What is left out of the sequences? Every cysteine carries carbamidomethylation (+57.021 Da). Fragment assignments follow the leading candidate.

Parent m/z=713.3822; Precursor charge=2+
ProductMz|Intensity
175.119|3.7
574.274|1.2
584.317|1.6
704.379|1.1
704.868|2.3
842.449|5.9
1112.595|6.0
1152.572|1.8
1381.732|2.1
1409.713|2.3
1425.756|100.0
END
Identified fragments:
175.119  y1+ +R
842.449  y8+
1112.595  y10+ +NR
584.317  b5+
1152.572  b11+
704.379  precursor-H2O++
704.868  precursor-NH3++
1425.756  precursor+
Top hit: LAENRPQGTANVR
Probability correct: 90%
Other contenders: none close
Mods: none
Calculated monoisotopic mass: 1424.7484 Da
Intensity explained: 96%
Source protein: NAD-specific glutamate dehydrogenase (gdhB2, A0ABY3Z564)
Protein's organism: Streptomyces rimosus
Stretches of unproven order: L1-E3, N4-R5, P6-N11

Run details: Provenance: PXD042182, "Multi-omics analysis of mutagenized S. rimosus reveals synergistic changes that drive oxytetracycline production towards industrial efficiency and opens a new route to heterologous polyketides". The sample under study is from Streptomyces rimosus subsp. rimosus. Recorded for this sample: material: cells. Protease: trypsin. The mass spectrometer used for acquisition was Q Exactive HF. Processing: isotope clusters collapsed and converted to charge 1; other peaks left as measured.